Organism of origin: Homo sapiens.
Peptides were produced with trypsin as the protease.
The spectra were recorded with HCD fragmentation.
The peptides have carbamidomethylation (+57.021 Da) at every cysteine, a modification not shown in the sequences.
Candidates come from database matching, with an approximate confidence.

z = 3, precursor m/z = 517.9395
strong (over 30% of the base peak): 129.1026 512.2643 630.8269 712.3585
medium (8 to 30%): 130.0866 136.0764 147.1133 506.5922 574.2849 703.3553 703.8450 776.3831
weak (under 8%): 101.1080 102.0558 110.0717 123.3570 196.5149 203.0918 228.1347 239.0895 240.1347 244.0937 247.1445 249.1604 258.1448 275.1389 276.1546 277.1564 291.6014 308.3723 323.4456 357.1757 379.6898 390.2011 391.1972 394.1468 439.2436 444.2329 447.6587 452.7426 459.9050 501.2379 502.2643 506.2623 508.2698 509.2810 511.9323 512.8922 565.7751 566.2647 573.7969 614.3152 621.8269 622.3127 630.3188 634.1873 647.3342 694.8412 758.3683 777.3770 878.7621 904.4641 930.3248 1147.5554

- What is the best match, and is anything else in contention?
  1. KYLNEKEKENEK (99%)

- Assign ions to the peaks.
  101.1080 = a1 | 102.0558 = imm(E) | 129.1026 = y1-H2O | 130.0866 = y1-NH3 | 136.0764 = imm(Y) | 147.1133 = y1 | 228.1347 = int(LN) | 244.0937 = int(NE) | 249.1604 = int(YL-CO) | 258.1448 = y2-H2O | 275.1389 = b2-NH3 | 276.1546 = y2 | 277.1564 = int(YL) | 357.1757 = int(LNE) | 379.6898 = y6-H2O++ | 390.2011 = y3 | 391.1972 = int(YLN) | 444.2329 = b7-H2O++ | 452.7426 = y7++ | 501.2379 = y4-H2O | 502.2643 = b4-NH3 | 511.9323 = parent-H2O+++ | 512.2643 = parent-NH3+++ | 565.7751 = y9-NH3++ | 574.2849 = y9++ | 621.8269 = y10-H2O++ | 622.3127 = y10-NH3++ | 630.3188 = b5-H2O | 630.8269 = y10++ | 647.3342 = y5 | 694.8412 = b11-NH3++ | 703.3553 = b11++ | 703.8450 = y11-NH3++ | 712.3585 = y11++ | 758.3683 = y6-H2O | 776.3831 = y6 | 904.4641 = y7 | 1147.5554 = y9

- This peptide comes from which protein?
  Leucine zipper protein 1 (LUZP1, Q86V48), residues 198 to 209.

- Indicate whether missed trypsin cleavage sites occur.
  It contains 3, located after K1, K6 and K8.

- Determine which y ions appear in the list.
  y1, y2, y3, y5, y6, y7, y9, y10 and y11.

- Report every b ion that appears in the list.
  b11.